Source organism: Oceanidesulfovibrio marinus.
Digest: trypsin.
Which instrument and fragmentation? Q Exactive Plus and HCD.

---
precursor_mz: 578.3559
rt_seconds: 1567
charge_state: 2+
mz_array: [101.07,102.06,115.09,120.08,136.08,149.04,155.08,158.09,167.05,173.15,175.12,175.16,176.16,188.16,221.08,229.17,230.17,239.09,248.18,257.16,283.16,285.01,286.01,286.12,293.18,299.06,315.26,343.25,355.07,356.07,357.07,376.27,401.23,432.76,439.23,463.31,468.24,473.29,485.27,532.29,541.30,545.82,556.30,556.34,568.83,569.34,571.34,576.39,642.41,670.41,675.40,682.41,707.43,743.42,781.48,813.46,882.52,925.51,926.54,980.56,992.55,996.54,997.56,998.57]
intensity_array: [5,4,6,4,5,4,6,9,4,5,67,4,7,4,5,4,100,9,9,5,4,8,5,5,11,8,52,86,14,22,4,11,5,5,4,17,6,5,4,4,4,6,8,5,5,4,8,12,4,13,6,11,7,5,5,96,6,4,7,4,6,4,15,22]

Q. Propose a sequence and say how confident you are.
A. (+229.16)-LPAGNVTVR (0.98)

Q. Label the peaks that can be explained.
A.
175.12: y1
813.46: y8
343.25: b1
682.41: b5
781.48: b6
882.52: b7
158.09: y1-NH3
257.16: y2-NH3
315.26: a1
439.23: internal-PAGNV
230.17: tag ion

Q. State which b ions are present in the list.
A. b1, b5, b6 and b7.